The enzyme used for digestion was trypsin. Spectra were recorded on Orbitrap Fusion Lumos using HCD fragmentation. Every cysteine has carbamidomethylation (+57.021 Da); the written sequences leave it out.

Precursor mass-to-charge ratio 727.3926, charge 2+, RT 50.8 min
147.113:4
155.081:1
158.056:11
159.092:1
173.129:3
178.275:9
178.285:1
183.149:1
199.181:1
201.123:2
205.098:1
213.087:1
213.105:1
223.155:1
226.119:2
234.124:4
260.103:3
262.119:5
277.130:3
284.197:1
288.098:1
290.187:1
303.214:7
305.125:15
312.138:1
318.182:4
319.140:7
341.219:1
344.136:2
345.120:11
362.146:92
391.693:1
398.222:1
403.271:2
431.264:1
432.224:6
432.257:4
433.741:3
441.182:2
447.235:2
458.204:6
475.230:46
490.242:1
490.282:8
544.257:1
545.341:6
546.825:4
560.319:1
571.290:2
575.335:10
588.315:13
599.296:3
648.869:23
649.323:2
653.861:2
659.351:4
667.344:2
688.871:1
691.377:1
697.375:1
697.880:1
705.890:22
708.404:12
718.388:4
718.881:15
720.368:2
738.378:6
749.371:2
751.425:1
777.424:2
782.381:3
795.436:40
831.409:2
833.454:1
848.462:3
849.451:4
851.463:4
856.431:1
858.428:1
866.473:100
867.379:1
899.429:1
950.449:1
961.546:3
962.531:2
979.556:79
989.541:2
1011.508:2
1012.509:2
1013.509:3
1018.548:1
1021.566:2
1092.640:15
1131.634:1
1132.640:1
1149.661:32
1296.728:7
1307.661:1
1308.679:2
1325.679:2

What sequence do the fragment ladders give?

The precursor sits at m/z 727.3926 with charge 2+, so the neutral mass is 1452.771 Da.

The y-ion series, read from the C-terminus, with a start of 19.018 (water plus a proton):
y1 147.113: +128.095 = K
y2 303.214: +156.101 = R
y3 432.257: +129.043 = E
y4 545.341: +113.084 = L/I
y5 708.404: +163.063 = Y
y6 795.436: +87.032 = S
y7 866.473: +71.037 = A
y8 979.556: +113.083 = L/I
y9 1092.640: +113.084 = L/I
y10 1149.661: +57.021 = G
y11 1296.728: +147.067 = F
Gap between the last y ion and the whole peptide (MH+): 157.05 = N with the terminal +43.01

b ions, from the N-terminus, starting at a proton (1.007):
b1 158.056: +157.049 = N with the terminal +43.01
b2 305.125: +147.069 = F
b3 362.146: +57.021 = G
b4 475.230: +113.084 = L/I
b5 588.315: +113.085 = L/I
b6 659.351: +71.036 = A

Peptide matched to the spectrum: (carb)-NFGLIASYLERK, computed mass 1452.773 Da. The ladders do not distinguish L from I.

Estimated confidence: 0.85
Ions assigned:
y1	147.113
y2	303.214
y3	432.257
y4	545.341
y5	708.404
y6	795.436
y6^2	398.222
y7	866.473
y7^2	433.741
y8	979.556
y8^2	490.282
y9	1092.640
y9^2	546.825
y10	1149.661
y10^2	575.335
y11	1296.728
y11^2	648.869
b1	158.056
b2	305.125
b3	362.146
b4	475.230
b5	588.315
b6	659.351
y5-NH3	691.377
y6-H2O	777.424
y7-H2O	848.462
y7-NH3	849.451
y8-H2O	961.546
y8-NH3	962.531
y10-NH3	1132.640
b2-NH3	288.098
b3-H2O	344.136
b3-NH3	345.120
b4-NH3	458.204
b5-NH3	571.290
a2	277.130
a4	447.235
a5	560.319
precursor-H2O^2	718.388
precursor-NH3^2	718.881
internal FG	205.098
internal GLI	284.197
internal FGL	318.182
internal FGLI	431.264